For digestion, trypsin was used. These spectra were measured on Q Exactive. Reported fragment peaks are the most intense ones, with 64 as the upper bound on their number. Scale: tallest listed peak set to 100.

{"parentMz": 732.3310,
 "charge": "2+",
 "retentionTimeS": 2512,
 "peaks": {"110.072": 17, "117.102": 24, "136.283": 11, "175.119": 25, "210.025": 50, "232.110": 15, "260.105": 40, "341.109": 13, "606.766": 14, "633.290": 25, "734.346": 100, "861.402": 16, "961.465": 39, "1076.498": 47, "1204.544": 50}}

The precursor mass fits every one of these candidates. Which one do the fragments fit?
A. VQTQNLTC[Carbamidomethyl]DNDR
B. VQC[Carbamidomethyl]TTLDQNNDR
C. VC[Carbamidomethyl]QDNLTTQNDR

Option C: VC[Carbamidomethyl]QDNLTTQNDR.

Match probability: 99%
Annotated peaks: y(1) = 175.119 | y(5) = 633.290 | y(6) = 734.346 | y(8) = 961.465 | y(9) = 1076.498 | y(10) = 1204.544 | b(2) = 260.105 | a(2) = 232.110